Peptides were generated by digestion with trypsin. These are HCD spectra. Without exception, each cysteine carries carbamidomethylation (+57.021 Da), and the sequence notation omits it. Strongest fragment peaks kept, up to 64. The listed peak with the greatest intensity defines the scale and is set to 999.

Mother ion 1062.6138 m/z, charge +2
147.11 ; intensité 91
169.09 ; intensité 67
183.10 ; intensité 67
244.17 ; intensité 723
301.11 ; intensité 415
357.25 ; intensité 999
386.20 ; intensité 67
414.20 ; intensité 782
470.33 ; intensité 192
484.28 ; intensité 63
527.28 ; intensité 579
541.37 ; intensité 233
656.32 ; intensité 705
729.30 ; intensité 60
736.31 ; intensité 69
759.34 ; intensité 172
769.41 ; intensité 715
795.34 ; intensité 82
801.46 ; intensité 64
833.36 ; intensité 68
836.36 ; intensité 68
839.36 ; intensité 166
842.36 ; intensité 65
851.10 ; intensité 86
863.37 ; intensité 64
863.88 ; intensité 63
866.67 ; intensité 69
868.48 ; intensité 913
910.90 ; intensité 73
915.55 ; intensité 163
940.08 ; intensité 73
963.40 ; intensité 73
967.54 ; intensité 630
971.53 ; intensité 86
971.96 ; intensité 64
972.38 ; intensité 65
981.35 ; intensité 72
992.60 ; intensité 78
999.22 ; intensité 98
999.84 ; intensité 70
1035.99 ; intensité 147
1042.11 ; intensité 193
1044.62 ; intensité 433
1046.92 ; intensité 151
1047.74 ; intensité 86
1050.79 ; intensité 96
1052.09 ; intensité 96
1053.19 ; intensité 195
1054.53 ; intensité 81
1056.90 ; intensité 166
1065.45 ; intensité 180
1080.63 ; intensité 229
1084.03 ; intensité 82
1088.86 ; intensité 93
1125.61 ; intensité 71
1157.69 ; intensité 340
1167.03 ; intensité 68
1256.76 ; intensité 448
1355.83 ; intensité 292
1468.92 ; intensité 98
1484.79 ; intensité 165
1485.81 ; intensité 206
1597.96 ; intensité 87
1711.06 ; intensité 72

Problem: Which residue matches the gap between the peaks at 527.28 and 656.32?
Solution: For a gap of 129.04, the match is glutamate (E), with residue mass 129.04.

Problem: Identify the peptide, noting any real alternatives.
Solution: (carb)-EQILELVVLEQFVAILPK
Confidence: very likely, 90%

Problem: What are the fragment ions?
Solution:
ion	m/z
y1	147.11
y2	244.17
b2	301.11
y3	357.25
a3	386.20
b3	414.20
y4	470.33
internal QILE	484.28
b4	527.28
y5	541.37
b5	656.32
b6	769.41
b7	868.48
b8	967.54
y9	1044.62
b9	1080.63
y10	1157.69
y11	1256.76
y12	1355.83
y13	1468.92
b12	1484.79
y14	1597.96
y15	1711.06

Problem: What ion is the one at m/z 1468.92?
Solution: The identity of the m/z 1468.92 peak is y13: the last 13 residues (LVVLEQFVAILPK), charge 1+.

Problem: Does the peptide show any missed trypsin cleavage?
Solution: There are none.

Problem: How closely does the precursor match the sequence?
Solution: theoretical_mz=1062.6194; error=-5.2 ppm.

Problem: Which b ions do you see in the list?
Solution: b2, b3, b4, b5, b6, b7, b8, b9 and b12.